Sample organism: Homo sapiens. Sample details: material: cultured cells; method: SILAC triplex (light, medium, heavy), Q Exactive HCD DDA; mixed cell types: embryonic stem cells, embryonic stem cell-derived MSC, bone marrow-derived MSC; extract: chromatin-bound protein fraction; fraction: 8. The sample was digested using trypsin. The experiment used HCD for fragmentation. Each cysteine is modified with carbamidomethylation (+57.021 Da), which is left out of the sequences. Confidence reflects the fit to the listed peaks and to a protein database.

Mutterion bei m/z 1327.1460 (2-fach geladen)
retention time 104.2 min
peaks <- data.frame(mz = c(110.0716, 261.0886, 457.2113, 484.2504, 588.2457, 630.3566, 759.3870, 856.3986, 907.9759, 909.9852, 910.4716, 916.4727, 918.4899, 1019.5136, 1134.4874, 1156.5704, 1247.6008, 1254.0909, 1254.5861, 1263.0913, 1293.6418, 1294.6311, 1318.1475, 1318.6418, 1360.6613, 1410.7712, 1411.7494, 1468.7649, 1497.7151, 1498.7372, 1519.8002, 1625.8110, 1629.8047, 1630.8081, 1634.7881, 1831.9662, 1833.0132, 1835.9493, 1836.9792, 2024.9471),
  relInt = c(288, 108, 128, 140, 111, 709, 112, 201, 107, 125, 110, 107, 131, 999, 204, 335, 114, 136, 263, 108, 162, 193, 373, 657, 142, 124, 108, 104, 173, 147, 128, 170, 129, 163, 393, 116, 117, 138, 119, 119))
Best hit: EMITMLHYDLLHHPYEPSGNKK
ID confidence: 90%
Chemical formula: C119H181N31O34S2 | Theoretical neutral mass: 2652.2829 Da | Bonds covered: 10 of 21 | Taxon: Homo sapiens | Measured neutral mass: 2652.277 Da | Residues whose order the peaks leave open: E1-M2, I3-H7, Y8-D9, P14-Y15, P17-K21
Fragment annotation:
  630.3566 y6
  759.3870 y7
  1019.5136 y9
  1156.5704 y10
  1293.6418 y11
  1519.8002 y13
  261.0886 b2
  856.3986 b7
  1134.4874 b9
  1247.6008 b10
  1360.6613 b11
  1497.7151 b12
  1634.7881 b13
  1254.0909 b21^2
  457.2113 b4-H2O
  588.2457 b5-H2O
  1318.1475 precursor-H2O^2
  1318.6418 precursor-NH3^2
  484.2504 PSGNK internal
  110.0716 H immonium
  1254.5861 b21^2+i